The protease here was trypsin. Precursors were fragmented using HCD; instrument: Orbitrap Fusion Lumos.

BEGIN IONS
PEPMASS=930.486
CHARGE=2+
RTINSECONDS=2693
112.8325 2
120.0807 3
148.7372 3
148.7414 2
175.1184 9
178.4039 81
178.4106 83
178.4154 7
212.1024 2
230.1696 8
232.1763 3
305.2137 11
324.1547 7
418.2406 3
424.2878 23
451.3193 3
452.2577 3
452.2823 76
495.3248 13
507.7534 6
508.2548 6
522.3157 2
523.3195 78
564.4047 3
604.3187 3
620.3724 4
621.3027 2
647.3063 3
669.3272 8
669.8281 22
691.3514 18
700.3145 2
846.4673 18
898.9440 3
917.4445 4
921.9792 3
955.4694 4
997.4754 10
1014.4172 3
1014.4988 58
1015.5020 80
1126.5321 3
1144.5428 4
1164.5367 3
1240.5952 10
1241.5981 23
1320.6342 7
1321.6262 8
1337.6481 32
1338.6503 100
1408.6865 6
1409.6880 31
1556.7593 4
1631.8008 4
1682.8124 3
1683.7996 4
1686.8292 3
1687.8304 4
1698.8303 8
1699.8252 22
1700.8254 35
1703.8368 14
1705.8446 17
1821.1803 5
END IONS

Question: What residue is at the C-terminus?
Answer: Arginine (R).

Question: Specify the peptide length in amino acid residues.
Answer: The peptide has 14 residues.

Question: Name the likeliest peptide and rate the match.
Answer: (+304.21)-FAPPEPPESWSGVR [high]

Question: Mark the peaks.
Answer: b2 = 523.3195, b1 = 452.2823, y9 = 1014.4988, y12 = 1337.6481, a1 = 424.2878, y6 = 691.3514, b5 = 846.4673, a2 = 495.3248, intact tag = 305.2137, y11 = 1240.5952, y9-NH3 = 997.4754, y1 = 175.1184, y12²⁺ = 669.3272, int. PPE = 324.1547, y9²⁺ isotope = 508.2548, y13 = 1408.6865, y9²⁺ = 507.7534, b3 = 620.3724, y8 = 917.4445, y5 = 604.3187, int. PPEPPE = 647.3063, y4 = 418.2406, imm(F) = 120.0807

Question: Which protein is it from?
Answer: Cocaine esterase (CES2, O00748), residues 73 to 86.

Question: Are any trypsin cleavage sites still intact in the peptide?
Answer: No missed sites.

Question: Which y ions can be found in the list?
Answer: y1, y4, y5, y6, y8, y9, y11, y12 and y13.